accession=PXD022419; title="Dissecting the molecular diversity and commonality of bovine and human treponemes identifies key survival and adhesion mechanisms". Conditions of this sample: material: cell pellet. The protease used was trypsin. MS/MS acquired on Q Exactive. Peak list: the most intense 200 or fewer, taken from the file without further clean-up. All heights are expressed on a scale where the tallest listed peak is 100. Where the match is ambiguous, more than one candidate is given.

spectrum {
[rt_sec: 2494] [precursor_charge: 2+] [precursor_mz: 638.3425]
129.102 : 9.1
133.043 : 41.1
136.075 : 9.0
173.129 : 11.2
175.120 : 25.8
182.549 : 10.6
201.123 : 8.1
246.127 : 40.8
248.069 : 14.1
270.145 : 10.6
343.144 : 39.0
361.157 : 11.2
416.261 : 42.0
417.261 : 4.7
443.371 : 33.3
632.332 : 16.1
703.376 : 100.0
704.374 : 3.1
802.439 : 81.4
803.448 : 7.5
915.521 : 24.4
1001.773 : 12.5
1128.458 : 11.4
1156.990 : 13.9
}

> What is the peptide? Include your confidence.
LSC(cam)LVATDVAAR
Estimated probability: 85%
Alternatives: other (15%)

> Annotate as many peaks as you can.
133.043 is C(cam) immonium; 173.129 is a2; 175.120 is y1; 201.123 is b2; 248.069 is int(SC(cam)); 343.144 is b3-H2O; 361.157 is b3; 416.261 is y4; 417.261 is y4+i; 632.332 is y6; 703.376 is y7; 704.374 is y7+i; 802.439 is y8; 803.448 is y8+i; 915.521 is y9

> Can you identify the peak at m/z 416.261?
The peak at m/z 416.261 comes from y4, that is, the last 4 residues (VAAR), charge 1+.

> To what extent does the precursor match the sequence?
theoretical_mz=638.3399; error=+4.1 ppm.

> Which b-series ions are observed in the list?
b2 and b3.